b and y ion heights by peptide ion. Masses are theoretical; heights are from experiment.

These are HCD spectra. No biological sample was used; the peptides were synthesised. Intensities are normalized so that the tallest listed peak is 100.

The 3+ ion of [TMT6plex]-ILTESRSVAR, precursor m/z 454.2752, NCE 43
- 175.119[85] y1
- 246.156[20] y2
- 294.682[5] y5²⁺
- 338.198[100] y6²⁺
- 343.254[87] b1
- 345.224[15] y3
- 402.720[3] y7²⁺
- 432.257[65] y4
- 453.244[6] y8²⁺
- 456.338[63] b2
- 465.285[17] b6²⁺
- 508.801[14] b7²⁺
- 509.786[23] y9²⁺
- 557.386[30] b3
- 558.335[4] b8²⁺
- 593.853[8] b9²⁺
- 675.390[2] y6
- 686.429[17] b4
- 773.461[4] b5
- 905.480[1] y8
- 929.562[1] b6

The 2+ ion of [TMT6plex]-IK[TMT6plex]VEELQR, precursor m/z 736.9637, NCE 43
- 175.119[100] y1
- 303.178[14] y2
- 343.254[40] b1
- 416.262[49] y3
- 464.815[38] b4²⁺
- 529.337[57] b5²⁺
- 545.304[36] y4
- 565.840[4] y7²⁺
- 585.879[12] b6²⁺
- 649.908[9] b7²⁺
- 674.347[7] y5
- 700.512[27] b2
- 799.581[9] b3
- 928.623[16] b4
- 1057.666[16] b5
- 1130.673[7] y7
- 1170.750[5] b6

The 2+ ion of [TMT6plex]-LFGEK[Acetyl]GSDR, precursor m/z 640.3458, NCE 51
- 175.119[100] y1
- 290.146[7] y2
- 343.254[49] b1
- 377.178[4] y3
- 434.199[7] y4
- 490.323[15] b2
- 547.344[14] b3
- 604.305[7] y5
- 676.387[11] b4

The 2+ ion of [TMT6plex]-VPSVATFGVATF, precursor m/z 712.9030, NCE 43
- 166.086[29] y1
- 267.134[23] y2
- 329.239[100] b1
- 426.291[4] b2
- 513.323[34] b3
- 612.392[65] b4
- 683.429[76] b5
- 784.477[57] b6
- 931.545[10] b7
- 988.567[49] b8
- 1087.635[4] b9

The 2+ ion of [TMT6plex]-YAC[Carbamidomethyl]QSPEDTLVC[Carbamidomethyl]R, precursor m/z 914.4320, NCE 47
- 175.119[74] y1
- 335.150[27] y2
- 393.234[100] b1
- 434.218[11] y3
- 464.271[61] b2
- 547.302[11] y4
- 624.301[42] b3
- 648.350[58] y5
- 752.360[37] b4
- 763.377[8] y6
- 839.392[27] b5
- 989.472[6] y8
- 1076.504[3] y9
- 1180.514[8] b8
- 1435.630[2] y12

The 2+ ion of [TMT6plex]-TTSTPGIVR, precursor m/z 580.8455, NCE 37
- 175.119[79] y1
- 274.187[5] y2
- 331.218[21] b1
- 432.266[10] b2
- 519.298[21] b3
- 541.346[26] y5
- 620.345[62] b4
- 642.393[10] y6
- 729.425[19] y7
- 774.419[100] b6
- 830.473[38] y8
- 887.504[57] b7
- 986.572[26] b8

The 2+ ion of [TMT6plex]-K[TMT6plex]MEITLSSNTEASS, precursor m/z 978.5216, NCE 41
- 193.082[18] y2
- 587.428[71] b1
- 631.383[73] b7²⁺
- 674.899[18] b8²⁺
- 718.469[29] b2
- 731.921[27] b9²⁺
- 782.444[4] b10²⁺
- 847.511[100] b3
- 960.595[38] b4
- 1061.643[36] b5
- 1174.727[11] b6
- 1261.759[7] b7
- 1462.834[4] b9

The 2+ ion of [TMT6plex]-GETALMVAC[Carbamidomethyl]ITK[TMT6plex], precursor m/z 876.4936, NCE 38
- 287.192[16] b1
- 376.276[100] y1
- 416.234[51] b2
- 477.323[62] y2
- 517.282[41] b3
- 588.319[86] b4
- 590.407[24] y3
- 701.403[100] b5
- 750.438[34] y4
- 821.475[49] y5
- 832.444[94] b6
- 920.544[26] y6
- 931.512[53] b7
- 1002.549[30] b8
- 1051.584[26] y7
- 1162.580[18] b9
- 1164.668[15] y8
- 1235.705[5] y9
- 1275.664[5] b10
- 1336.753[5] y10
- 1376.712[3] b11